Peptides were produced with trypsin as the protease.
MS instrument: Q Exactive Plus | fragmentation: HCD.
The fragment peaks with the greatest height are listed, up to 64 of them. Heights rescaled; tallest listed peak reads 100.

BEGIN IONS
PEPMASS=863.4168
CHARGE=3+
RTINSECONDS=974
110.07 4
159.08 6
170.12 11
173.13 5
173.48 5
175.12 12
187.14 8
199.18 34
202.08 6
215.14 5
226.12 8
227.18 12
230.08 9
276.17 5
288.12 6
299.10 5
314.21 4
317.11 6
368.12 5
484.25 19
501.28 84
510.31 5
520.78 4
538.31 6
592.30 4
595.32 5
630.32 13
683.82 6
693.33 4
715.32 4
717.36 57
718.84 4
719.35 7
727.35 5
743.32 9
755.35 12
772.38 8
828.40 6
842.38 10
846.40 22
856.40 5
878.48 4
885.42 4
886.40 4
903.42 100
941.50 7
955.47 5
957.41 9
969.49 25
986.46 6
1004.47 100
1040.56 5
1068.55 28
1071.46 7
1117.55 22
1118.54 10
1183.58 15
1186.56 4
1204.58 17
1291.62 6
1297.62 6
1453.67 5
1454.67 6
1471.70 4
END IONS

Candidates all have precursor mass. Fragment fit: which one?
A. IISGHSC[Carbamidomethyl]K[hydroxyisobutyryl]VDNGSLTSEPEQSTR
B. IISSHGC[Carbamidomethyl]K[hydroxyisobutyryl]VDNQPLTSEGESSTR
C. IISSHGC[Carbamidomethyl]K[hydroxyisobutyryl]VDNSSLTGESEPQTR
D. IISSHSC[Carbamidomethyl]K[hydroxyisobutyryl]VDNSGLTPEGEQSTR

Candidate C.

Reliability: probable
Assignments:
110.07  immonium H
159.08  int TG
175.12  y1
187.14  int LT-CO
199.18  a2
202.08  int NS
215.14  int LT
226.12  int PQ
227.18  b2
230.08  int DN
276.17  y2
288.12  int TGE
299.10  int DNS-H2O
314.21  b3
317.11  int DNS
484.25  y4-NH3
501.28  y4
510.31  a5
538.31  b5
592.30  b10++
595.32  b6
630.32  y5
683.82  b12-H2O++
717.36  y6
727.35  b13-H2O++
755.35  b7
846.40  y7
885.42  y8-H2O
886.40  y8-NH3
903.42  y8
941.50  a8
969.49  b8
986.46  y9-H2O
1004.47  y9
1040.56  a9
1068.55  b9
1117.55  y10
1183.58  b10
1186.56  y11-H2O
1204.58  y11
1291.62  y12
1297.62  b11
1453.67  b13-H2O
1454.67  b13-NH3
1471.70  b13